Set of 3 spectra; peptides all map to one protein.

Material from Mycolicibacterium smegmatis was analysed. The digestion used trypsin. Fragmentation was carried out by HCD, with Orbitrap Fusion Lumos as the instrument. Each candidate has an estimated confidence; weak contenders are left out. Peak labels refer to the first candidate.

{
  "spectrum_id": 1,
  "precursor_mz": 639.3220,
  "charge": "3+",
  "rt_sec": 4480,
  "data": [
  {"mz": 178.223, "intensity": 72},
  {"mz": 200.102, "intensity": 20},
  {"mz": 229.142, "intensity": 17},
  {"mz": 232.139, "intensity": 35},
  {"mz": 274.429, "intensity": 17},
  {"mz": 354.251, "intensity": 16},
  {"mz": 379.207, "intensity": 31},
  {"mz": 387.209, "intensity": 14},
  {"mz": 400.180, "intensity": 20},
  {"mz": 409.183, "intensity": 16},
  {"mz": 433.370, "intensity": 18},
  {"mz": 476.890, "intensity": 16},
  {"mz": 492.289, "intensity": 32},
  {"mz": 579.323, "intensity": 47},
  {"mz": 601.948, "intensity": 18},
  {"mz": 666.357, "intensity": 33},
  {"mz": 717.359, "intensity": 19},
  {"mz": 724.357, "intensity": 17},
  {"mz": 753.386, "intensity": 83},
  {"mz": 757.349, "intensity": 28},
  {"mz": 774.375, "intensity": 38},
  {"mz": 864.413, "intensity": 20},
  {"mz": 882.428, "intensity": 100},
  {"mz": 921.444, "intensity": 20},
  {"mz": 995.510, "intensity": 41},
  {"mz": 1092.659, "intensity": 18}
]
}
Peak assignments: y(2) +GR (232.139); y(3) +F (379.207); y(4) +L (492.289); y(5) +S (579.323); y(6) +S (666.357); y(7) +S (753.386); y(8) +E (882.428); y(9) +L (995.510); b(2) +AQ (200.102); b(4) +EA (400.180); b(7) +LNF (774.375); b(8) +F (921.444); y(8)-H2O (864.413); b(7)-NH3 (757.349); NFF internal (409.183)
Possible peptides:
1. AQEALNFFLESSSLFGR | 99%

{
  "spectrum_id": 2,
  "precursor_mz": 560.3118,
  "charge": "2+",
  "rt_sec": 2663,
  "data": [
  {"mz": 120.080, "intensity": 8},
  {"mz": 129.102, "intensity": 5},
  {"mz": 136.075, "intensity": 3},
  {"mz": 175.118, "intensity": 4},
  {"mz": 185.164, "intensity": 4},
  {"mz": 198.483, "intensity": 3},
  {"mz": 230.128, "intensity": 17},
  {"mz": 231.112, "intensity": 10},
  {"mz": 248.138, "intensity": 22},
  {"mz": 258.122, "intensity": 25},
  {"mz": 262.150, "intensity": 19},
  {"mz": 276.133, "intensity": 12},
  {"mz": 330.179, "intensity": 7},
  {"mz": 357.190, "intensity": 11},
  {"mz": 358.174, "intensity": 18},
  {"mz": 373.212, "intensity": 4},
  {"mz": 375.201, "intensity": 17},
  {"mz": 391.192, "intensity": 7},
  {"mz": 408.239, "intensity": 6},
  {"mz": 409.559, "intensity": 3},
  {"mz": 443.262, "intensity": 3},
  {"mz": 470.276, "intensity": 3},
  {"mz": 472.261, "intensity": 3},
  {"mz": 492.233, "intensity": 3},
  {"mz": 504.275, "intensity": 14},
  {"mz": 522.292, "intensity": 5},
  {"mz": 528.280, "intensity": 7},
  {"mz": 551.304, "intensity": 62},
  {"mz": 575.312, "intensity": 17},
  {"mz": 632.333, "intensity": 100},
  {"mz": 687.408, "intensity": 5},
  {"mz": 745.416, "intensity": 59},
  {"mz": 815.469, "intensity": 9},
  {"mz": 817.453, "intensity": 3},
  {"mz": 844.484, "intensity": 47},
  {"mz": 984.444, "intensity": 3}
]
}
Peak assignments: y(1) +R (175.118); y(2) +S (262.150); y(3) +E (391.192); y(4) +L (504.275); y(5) +A (575.312); y(6) +G (632.333); y(7) +L (745.416); y(7)²⁺ (373.212); y(8) +V (844.484); b(2) +QF (276.133); b(3) +V (375.201); b(2)-H2O (258.122); b(3)-H2O (357.190); b(3)-NH3 (358.174); b(4)-H2O (470.276); b(5)-NH3 (528.280); a(2) (248.138); precursor-H2O²⁺ (551.304); imm. F (120.080)
Possible peptides:
1. QFVLGALESR | 99%

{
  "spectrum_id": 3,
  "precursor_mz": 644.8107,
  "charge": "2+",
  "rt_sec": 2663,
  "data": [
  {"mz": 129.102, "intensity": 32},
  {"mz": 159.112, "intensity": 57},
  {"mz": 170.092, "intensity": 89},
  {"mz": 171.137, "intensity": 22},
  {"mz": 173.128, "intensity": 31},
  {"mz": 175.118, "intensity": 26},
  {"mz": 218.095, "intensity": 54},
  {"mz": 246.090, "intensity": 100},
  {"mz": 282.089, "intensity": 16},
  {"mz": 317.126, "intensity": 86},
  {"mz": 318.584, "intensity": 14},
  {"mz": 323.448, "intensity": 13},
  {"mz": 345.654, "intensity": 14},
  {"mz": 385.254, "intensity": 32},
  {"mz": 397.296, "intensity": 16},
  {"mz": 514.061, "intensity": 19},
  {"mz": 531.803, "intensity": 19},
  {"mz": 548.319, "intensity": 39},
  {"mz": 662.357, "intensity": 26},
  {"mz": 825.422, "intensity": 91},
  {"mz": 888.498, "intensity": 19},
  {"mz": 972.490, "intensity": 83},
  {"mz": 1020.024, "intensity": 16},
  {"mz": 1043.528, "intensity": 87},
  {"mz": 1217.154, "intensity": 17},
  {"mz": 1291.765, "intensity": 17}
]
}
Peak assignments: y(1) +R (175.118); y(3) +PL (385.254); y(4) +Y (548.319); y(5) +N (662.357); y(6) +Y (825.422); y(7) +F (972.490); y(8) +A (1043.528); b(2) +NM (246.090); b(3) +A (317.126); a(2) (218.095)
Possible peptides:
1. NMAFYNYPLR | 99%

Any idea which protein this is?
D-amino acid aminohydrolase (MSMEI_5982, I7FMA8).

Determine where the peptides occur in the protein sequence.
QFVLGALESR (118-127), AQEALNFFLESSSLFGR (251-267), NMAFYNYPLR (457-466).

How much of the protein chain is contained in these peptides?
Coverage = 37/593 residues = 6%.